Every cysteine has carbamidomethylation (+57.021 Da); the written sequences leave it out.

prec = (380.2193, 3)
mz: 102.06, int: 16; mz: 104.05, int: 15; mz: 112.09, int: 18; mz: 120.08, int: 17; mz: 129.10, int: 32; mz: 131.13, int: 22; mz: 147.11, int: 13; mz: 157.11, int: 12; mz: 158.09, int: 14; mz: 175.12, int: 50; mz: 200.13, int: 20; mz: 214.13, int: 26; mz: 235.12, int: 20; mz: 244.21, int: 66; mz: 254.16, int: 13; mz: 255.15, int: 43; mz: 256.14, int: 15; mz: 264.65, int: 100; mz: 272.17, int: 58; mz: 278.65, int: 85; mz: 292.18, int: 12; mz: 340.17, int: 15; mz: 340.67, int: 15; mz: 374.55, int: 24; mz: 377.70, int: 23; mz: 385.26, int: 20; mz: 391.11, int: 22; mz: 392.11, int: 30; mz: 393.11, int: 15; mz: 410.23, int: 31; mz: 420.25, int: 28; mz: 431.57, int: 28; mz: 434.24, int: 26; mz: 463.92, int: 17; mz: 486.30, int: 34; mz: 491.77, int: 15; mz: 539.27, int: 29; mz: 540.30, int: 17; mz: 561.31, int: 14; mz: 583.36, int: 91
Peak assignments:
  175.12 y1 +R
  272.17 y2 +P
  385.26 y3 +L
  486.30 y4 +T
  583.36 y5 +P
  292.18 y5++
  491.77 y8++ +RNE
  157.11 b2++ +RR
  214.13 b3++ +N
  278.65 b4++ +E
  377.70 b6++ +PT
  434.24 b7++ +L
  158.09 y1-NH3
  254.16 y2-H2O
  255.15 y2-NH3
  410.23 b3-NH3
  539.27 b4-NH3
  374.55 parent-NH3+++
  102.06 E immonium
  112.09 R-NH3 immonium
Candidate peptides:
- RRNEPTLPR (very strong, 99%)
Mods: none | Formula: C47H83N19O14 | Precursor mass error: -0.5 ppm | Explained intensity: 55% | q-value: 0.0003

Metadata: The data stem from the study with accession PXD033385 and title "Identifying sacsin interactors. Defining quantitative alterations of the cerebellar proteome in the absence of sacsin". Species listed for the study: Homo sapiens and Mus musculus. Digestion was done with trypsin. The data were collected using HCD fragmentation.